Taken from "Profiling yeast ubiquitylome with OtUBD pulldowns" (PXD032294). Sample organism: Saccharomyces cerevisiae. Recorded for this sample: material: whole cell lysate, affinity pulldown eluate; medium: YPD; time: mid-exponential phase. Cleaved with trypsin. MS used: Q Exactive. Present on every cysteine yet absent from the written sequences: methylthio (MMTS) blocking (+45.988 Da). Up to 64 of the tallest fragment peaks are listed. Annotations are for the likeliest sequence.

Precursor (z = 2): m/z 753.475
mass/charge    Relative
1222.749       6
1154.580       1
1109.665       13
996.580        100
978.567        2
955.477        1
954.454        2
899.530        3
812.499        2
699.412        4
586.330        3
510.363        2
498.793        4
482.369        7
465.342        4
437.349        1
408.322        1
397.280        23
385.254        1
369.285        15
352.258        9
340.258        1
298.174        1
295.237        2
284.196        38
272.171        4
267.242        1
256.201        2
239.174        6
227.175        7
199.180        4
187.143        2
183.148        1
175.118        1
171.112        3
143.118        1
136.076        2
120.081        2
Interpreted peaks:
175.118,y1 +R
272.171,y2 +P
385.254,y3 +L
586.330,y5 +NS
699.412,y6 +L
812.499,y7 +L
899.530,y8 +S
996.580,y9 +P
498.793,y9^2
1109.665,y10 +L
1222.749,y11 +L
171.112,b2 +LG
284.196,b3 +I
397.280,b4 +L
510.363,b5 +L
978.567,y9-18
143.118,a2
256.201,a3
369.285,a4
482.369,a5
199.180,internal IL-28
227.175,internal IL
298.174,internal LPS
340.258,internal ILL
Proposed sequence: LGILLPSLLNSLPR
Match confidence: confident
PTMs: none
Explained intensity: 87%
Bond coverage: 11 of 13
Protein match: Importin subunit beta-3 (PSE1, P32337)
Protein's organism: Saccharomyces cerevisiae
Observed mass: 1504.935 Da
Order taken from the database: L1-G2, N10-S11